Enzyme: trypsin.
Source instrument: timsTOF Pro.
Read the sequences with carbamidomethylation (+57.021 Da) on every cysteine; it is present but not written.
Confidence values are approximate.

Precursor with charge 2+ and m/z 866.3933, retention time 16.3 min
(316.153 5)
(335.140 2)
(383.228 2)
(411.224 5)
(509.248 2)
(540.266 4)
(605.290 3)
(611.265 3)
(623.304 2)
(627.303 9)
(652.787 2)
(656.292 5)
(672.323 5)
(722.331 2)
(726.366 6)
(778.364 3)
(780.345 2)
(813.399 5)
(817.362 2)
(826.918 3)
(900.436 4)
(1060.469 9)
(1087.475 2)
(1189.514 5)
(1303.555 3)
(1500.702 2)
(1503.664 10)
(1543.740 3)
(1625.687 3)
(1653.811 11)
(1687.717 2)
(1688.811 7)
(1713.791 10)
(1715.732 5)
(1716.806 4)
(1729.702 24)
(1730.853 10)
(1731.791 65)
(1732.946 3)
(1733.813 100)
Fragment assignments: y3 +YTK at 411.224 | y4 +E at 540.266 | y5 +S at 627.303 | y6 +V at 726.366 | y7 +S at 813.399 | y8 +S at 900.436 | y9 +C at 1060.469 | y10 +E at 1189.514 | y11 +N at 1303.555 | y13 +SI at 1503.664 | b3 +VES at 316.153 | b6 +INE at 672.323 | b10-H2O at 1087.475 | p at 1731.791
Proposed peptide: VESINECSSVSEYTK
Assignment confidence: secure, 99%
Next best: -
Modifications: only the fixed ones
Share of listed intensity explained: 38%
Bonds covered: 11 of 14
Precursor neutral mass: 1730.772 Da